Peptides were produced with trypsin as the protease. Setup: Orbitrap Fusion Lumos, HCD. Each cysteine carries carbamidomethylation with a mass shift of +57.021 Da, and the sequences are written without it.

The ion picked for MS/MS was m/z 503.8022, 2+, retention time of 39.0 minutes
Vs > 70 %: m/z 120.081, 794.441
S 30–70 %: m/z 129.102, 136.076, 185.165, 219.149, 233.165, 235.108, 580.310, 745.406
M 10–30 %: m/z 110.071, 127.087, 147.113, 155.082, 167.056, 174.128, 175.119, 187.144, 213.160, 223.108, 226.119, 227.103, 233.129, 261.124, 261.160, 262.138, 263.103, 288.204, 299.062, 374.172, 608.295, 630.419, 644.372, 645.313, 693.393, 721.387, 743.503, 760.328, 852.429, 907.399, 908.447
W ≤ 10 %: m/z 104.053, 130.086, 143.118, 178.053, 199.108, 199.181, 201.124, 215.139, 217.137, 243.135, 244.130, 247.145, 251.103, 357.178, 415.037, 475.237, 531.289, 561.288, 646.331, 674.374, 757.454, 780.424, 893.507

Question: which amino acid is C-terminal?
Arginine, written R.

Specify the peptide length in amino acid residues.
8 residues.

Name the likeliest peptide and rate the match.
LVTLYLER 99%

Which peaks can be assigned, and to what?
  136.08 immonium Y
  175.12 y1
  185.17 a2
  213.16 b2
  580.31 y4
  693.39 y5
  794.44 y6
  893.51 y7

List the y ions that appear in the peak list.
y1, y4, y5, y6 and y7.

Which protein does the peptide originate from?
Probable inactive receptor kinase At3g02880 (At3g02880, Q9M8T0), residues 164 to 171; the same sequence is also encoded elsewhere (other genes: 1).

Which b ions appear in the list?
b2.